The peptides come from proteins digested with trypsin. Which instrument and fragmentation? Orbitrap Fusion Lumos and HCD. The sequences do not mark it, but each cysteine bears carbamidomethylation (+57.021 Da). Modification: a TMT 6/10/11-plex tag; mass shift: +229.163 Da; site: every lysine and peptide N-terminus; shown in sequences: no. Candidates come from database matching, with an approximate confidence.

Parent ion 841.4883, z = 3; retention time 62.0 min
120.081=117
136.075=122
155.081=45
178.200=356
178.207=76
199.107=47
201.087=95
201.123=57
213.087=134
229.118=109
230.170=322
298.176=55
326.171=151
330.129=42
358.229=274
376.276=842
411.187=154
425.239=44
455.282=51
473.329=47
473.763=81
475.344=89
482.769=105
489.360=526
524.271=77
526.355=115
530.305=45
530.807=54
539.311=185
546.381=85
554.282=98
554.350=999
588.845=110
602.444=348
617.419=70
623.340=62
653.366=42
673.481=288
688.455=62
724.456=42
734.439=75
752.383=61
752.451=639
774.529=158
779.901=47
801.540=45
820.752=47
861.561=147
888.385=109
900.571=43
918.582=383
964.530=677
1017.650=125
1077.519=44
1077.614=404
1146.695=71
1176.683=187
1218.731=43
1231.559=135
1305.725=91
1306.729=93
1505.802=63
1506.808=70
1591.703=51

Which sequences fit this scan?
QPVPTPDLVEAEVGSTALLK
Probability: 99%

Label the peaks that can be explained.
int(PT) (199.107), int(EA) (201.087), int(DL-CO) (201.123), int(PD) (213.087), int(DL) (229.118), tag ion (230.170), int(VPT) (298.176), int(PDL) (326.171), int(EAE) (330.129), b1 (358.229), y1 (376.276), int(PTPD) (411.187), int(PDLV) (425.239), b2 (455.282), y2 (489.360), int(PTPDL) (524.271), a3 (526.355), int(PDLVE) (554.282), b3 (554.350), y3 (602.444), int(PTPDLV) (623.340), y4 (673.481), a5 (724.456), b5-H2O (734.439), b5 (752.451), y5 (774.529), y6 (861.561), y7-H2O (900.571), y7 (918.582), b7 (964.530), y8 (1017.650), b8 (1077.614), y9 (1146.695), b9 (1176.683), b10 (1305.725), b10 13C (1306.729), b12 (1505.802), b12 13C (1506.808)

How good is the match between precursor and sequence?
Calculated m/z: 841.4876; error: +0.9 ppm.

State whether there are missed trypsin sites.
No, none.